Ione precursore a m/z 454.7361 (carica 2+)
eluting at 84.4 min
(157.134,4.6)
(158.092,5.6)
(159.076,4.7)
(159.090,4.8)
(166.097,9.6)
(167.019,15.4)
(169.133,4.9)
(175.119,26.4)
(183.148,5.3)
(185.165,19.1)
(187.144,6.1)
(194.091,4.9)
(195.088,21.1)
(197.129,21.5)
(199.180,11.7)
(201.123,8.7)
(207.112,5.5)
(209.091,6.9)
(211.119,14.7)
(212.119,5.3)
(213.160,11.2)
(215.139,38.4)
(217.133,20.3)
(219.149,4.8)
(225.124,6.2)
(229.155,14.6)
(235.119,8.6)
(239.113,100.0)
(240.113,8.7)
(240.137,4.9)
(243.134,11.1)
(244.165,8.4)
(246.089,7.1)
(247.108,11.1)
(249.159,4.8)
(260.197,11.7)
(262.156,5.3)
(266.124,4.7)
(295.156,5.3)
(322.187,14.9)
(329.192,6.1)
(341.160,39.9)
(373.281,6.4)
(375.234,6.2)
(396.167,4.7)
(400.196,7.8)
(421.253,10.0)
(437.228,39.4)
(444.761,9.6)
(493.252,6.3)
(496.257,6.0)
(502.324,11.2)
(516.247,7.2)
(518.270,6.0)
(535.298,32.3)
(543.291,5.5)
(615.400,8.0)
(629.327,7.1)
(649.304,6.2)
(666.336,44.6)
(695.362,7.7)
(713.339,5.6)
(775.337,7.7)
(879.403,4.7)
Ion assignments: 175.119 -> y1 +R, 322.187 -> y2 +F, 421.253 -> y3 +V, 535.298 -> y4 +N, 666.336 -> y5 +M, 243.134 -> b2 +EI, 158.092 -> y1-NH3, 518.270 -> y4-NH3, 225.124 -> b2-H2O, 215.139 -> a2
Candidate: EIMNVFR - very strong, 99%
Molecular formula: C40H65N11O11S
Matched intensity: 24%
From protein: Probable endonuclease 4 (nfo, O67551)
Protein positions: 161-167
Protein's organism: Aquifex aeolicus
Precursor neutral mass: 907.458 Da
Order not fixed by the main ion series: E1-I2

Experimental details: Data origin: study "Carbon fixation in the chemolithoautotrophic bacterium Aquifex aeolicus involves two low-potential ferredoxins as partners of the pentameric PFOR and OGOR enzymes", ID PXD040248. Taxon: Aquifex aeolicus. Experimental condition: strain: VF5; material: cells; medium: SME mineral medium with thiosulfate under H2/CO2; time: late exponential phase; extract: total protein extract (5% SDS), S-Trap digestion. Digestion enzyme: trypsin. How were the spectra acquired? On Q Exactive, using HCD.